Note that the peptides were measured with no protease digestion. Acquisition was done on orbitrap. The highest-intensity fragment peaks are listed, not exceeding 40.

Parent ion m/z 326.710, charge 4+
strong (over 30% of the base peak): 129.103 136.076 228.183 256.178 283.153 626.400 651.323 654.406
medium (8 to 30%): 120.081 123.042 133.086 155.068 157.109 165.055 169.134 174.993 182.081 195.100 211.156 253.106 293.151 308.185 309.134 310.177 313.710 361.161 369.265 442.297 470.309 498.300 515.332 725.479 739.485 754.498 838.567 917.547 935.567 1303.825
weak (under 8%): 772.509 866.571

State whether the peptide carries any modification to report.
No, none.

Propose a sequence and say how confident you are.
{"RVLERVLKKY": "99%"}

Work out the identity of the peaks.
182.08 y1 +Y | 310.18 y2 +K | 935.57 y7 | 256.18 b2 +RV | 369.27 b3 +L | 498.30 b4 +E | 654.41 b5 +R | 293.15 y2-17 | 120.08 b2-17^2 | 228.18 a2 | 470.31 a4 | 1303.83 precursor | 136.08 immonium Y

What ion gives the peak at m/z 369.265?
m/z 369.265 corresponds to b3, i.e. the first 3 residues (RVL), charge 1+.

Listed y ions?
y1, y2 and y7.

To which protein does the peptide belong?
Protein Niban 2 (NIBAN2, Q96TA1), residues 471 to 480.